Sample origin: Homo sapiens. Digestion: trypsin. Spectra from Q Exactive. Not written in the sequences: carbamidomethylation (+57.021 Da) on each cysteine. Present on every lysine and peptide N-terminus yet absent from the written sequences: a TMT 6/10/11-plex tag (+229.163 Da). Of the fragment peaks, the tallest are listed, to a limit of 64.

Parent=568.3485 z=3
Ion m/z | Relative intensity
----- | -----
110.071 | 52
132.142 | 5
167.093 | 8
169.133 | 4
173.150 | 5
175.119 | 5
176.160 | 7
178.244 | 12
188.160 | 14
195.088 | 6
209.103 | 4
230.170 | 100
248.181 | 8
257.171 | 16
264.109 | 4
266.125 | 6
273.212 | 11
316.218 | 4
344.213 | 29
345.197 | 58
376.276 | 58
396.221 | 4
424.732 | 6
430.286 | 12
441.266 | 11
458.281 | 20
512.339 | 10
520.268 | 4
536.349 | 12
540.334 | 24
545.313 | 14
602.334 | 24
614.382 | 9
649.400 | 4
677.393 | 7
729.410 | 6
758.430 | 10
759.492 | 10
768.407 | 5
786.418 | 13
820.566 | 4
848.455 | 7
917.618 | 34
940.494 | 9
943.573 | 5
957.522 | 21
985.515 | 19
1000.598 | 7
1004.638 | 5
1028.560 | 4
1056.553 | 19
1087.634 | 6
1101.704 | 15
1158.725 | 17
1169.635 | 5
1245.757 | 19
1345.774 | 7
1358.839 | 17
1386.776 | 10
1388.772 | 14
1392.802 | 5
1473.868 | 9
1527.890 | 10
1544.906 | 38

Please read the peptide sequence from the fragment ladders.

The precursor's neutral mass is 1702.024 Da, given m/z 568.3485 and charge 3+.

y series | from C-terminus | start H2O + H+ (19.018):
y1 376.276: +357.258 = K(+229.16)
y3 820.566: +444.290 = a gap that fits K(+229.16) + S (order open)
y4 917.618: +97.052 = P
y6 1101.704: +184.086 = a gap that fits P + S (order open)
y7 1158.725: +57.021 = G
y8 1245.757: +87.032 = S
y9 1358.839: +113.082 = L/I
Delta mass, final y ion to intact peptide (MH+): 344.19 = D with the terminal +229.16

Reading the b ions from the N-terminus, with a proton (1.007) as the start:
b1 345.197: +344.190 = D with the terminal +229.16
b2 458.281: +113.084 = L/I
b3 545.313: +87.032 = S
b4 602.334: +57.021 = G
b6 786.418: +184.084 = a gap that fits P + S (order open)

Together the steps give DLSG[gap 184.084]P[gap 444.290]K, with each open stretch written as its mass. L is written for L/I.

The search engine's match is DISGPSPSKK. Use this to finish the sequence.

184.084 Da is PS, whose residues add up to 184.085.
444.290 Da is SK(+229.16), whose residues add up to 444.290.
Calculated mass 1702.023 Da; observed 1702.024 Da.

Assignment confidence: confident
Peak annotations:
intact tag 230.170
b1 345.197
y1 376.276
a2 430.286
b2 458.281
b3 545.313
b4 602.334
y8-18^2 614.382
a6 758.430
b6-18 768.407
b6 786.418
y3 820.566
y4 917.618
y6 1101.704
y7 1158.725
y8 1245.757
y9 1358.839